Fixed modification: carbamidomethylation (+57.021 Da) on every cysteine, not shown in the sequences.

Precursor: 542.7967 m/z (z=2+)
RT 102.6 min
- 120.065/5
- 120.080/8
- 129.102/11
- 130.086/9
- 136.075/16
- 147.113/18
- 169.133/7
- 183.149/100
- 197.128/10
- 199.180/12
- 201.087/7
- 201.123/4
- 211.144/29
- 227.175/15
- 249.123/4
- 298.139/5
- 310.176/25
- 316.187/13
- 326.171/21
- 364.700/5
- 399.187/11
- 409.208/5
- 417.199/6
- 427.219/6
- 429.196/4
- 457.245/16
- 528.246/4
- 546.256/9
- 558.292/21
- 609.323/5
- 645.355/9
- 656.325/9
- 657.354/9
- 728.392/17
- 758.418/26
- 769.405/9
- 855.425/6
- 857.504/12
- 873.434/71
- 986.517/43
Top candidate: AEVEINIPVT
Conf.: more likely than not, 80%
Precursor neutral mass: 1083.579 Da
Identified fragments:
120.065	y1+
201.087	b2+
201.123	y2-H2O+
316.187	y3+
429.196	b4+
656.325	b6+
769.405	b7+

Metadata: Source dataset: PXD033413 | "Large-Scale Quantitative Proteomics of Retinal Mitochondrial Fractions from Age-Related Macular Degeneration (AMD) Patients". The sample was sourced from Homo sapiens. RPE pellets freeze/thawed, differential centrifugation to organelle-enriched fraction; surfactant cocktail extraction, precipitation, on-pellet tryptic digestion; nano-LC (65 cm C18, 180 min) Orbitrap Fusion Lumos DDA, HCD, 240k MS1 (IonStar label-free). Sample conditions: material: retinal pigment epithelium, organelle-enriched fraction; clinical group: early AMD (Minnesota Grading System stage 2). The digest was prepared with trypsin. Source instrument: Orbitrap Fusion Lumos.